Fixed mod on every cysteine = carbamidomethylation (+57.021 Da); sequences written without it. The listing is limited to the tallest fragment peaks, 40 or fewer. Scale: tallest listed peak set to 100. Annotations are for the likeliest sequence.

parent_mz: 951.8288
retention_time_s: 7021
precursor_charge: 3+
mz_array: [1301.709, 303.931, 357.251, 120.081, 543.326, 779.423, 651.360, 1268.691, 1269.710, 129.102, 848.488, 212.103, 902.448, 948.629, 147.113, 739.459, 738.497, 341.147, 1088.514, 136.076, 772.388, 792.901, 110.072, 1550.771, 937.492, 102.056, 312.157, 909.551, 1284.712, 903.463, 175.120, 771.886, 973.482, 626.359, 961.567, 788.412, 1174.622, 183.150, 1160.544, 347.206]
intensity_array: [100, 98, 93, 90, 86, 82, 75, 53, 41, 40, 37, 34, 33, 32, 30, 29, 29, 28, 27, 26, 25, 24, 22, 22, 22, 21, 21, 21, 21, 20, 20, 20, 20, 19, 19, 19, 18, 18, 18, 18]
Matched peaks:
- 102.056: immonium E
- 175.120: y1+
- 312.157: DPV internal
- 347.206: y3+
- 543.326: y5+
- 626.359: b6+
- 739.459: b7+
- 788.412: y7+
- 902.448: y8+
- 909.551: b9+
- 1268.691: b12+
Candidate: GRDLAILLGMLDPVEKDDNNMPVTAR
Certainty: 90%
Modified residues: none
Chemical formula: C121H205N35O40S2
Mass error: +4.2 ppm
Taxon: Mus musculus
Order not shown by the fragments: G1-I6, L8-G9, M10-D12, P13-D18, N20-M21, P22-V23, T24-A25

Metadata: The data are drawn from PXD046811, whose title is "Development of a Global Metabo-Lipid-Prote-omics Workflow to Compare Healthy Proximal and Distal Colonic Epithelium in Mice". Sample origin: Mus musculus. Sample conditions: genotype: wild type; health: healthy. Digestion protease: trypsin. Setup: Q Exactive HF-X, HCD.